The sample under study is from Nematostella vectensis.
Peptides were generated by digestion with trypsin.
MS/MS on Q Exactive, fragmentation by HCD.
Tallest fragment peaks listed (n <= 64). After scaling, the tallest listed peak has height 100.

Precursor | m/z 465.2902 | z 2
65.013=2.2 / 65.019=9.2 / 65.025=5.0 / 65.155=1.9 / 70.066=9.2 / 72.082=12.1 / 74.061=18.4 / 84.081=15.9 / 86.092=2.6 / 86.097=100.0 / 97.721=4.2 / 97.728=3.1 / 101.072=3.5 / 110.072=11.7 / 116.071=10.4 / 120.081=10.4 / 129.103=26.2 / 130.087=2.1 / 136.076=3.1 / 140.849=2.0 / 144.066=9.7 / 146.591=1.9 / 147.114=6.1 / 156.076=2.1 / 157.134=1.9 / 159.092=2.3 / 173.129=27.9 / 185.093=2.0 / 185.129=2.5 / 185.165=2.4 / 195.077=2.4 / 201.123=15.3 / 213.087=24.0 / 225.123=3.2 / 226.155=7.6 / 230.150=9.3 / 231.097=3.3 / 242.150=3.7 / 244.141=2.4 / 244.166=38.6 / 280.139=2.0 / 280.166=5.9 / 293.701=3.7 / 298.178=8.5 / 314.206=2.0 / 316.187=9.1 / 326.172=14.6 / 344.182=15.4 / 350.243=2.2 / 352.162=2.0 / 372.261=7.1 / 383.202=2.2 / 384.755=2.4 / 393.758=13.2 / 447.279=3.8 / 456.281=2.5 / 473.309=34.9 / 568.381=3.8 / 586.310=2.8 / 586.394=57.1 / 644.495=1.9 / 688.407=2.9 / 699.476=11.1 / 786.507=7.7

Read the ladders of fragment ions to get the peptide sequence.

Neutral precursor mass: 928.566 Da, from m/z 465.2902 at charge 2+.

y series, read from the C-terminus, beginning at water plus a proton (19.018):
y1 147.114: +128.096 = K
y2 244.166: +97.052 = P
y3 372.261: +128.095 = K
y4 473.309: +101.048 = T
y5 586.394: +113.085 = L/I
y6 699.476: +113.082 = L/I
y7 786.507: +87.031 = S
Last y -> MH+ (whole peptide): 143.07 = T with the terminal +42.01

Stepping through the b ions from the N-terminus, beginning from a proton (1.007):
b1 144.066: +143.059 = T with the terminal +42.01
b2 231.097: +87.031 = S
b3 344.182: +113.085 = L/I

For the matched peptide, [Acetyl]-TSLLTKPK, the calculated mass is 928.559 Da. Telling L from I takes more than these masses.

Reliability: 99%
Ion assignments: 70.07 immonium P | 74.06 immonium T | 84.08 immonium K-NH3 | 86.10 immonium L/I | 116.07 a1 | 129.10 y1-H2O | 130.09 y1-NH3 | 144.07 b1 | 147.11 y1 | 173.13 int(SL-CO) | 201.12 int(SL) | 213.09 b2-H2O | 226.16 y2-H2O | 230.15 int(TK) | 231.10 b2 | 244.17 y2 | 293.70 y5 2+ | 314.21 int(SLL) | 316.19 a3 | 326.17 b3-H2O | 344.18 b3 | 350.24 y6 2+ | 372.26 y3 | 384.76 y7-H2O 2+ | 393.76 y7 2+ | 456.28 precursor-H2O 2+ | 473.31 y4 | 568.38 y5-H2O | 586.39 y5 | 699.48 y6 | 786.51 y7